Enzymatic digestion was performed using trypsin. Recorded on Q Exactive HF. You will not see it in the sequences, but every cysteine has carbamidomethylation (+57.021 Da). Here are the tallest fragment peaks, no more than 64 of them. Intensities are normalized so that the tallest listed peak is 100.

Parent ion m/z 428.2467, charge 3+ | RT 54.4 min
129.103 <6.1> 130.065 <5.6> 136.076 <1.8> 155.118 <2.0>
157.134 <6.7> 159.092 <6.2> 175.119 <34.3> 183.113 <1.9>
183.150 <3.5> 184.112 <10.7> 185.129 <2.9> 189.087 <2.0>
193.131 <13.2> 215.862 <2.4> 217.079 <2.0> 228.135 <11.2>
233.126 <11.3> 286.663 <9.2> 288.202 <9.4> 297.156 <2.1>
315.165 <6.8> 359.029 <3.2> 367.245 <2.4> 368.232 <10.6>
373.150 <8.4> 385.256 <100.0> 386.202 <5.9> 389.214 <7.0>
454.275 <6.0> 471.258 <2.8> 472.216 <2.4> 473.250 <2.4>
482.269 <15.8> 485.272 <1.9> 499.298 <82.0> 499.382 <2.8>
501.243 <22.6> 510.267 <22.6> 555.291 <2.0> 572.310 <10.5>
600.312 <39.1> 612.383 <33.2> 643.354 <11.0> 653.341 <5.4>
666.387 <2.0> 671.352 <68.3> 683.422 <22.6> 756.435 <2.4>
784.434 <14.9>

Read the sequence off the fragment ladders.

With m/z 428.2467 and charge 3+, the precursor has a neutral mass of 1281.718 Da.

y ladder, read from the C-terminal end, beginning with water plus a proton (19.018):
y1 175.119: +156.101 = R
y2 288.202: +113.083 = L/I
y3 385.256: +97.054 = P
y4 499.298: +114.042 = N
y5 612.383: +113.085 = L/I
y6 683.422: +71.039 = A
Gap from the last y ion to MH+: 599.30 = a gap of unknown composition

The b series is read from the N-terminus and starts from a proton (1.007):
b? 315.165: +314.158 = possibly K + W, or Q + W
b? 501.243: +186.078 = W
b? 600.312: +99.069 = V
b? 671.352: +71.040 = A
b? 784.434: +113.082 = L/I

The steps fix {314.158}WVALNPLR, where a mass stands for residues that they leave open. L is written for L/I.

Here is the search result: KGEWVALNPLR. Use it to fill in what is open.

KGE accounts for the 314.158 gap (calc. 314.159).
Calculated mass 1281.719 Da; observed 1281.718 Da.

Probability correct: 99%
Matched peaks: 175.119 [y1]; 288.202 [y2]; 385.256 [y3]; 193.131 [y3²⁺]; 499.298 [y4]; 612.383 [y5]; 683.422 [y6]; 315.165 [b3]; 501.243 [b4]; 600.312 [b5]; 671.352 [b6]; 784.434 [b7]; 367.245 [y3-H2O]; 368.232 [y3-NH3]; 482.269 [y4-NH3]; 666.387 [y6-NH3]; 297.156 [b3-H2O]; 653.341 [b6-H2O]; 473.250 [a4]; 643.354 [a6]; 756.435 [a7]; 157.134 [AL-CO internal]; 185.129 [AL internal]; 228.135 [LN internal]; 373.150 [GEW internal]; 472.216 [GEWV internal]; 159.092 [imm. W]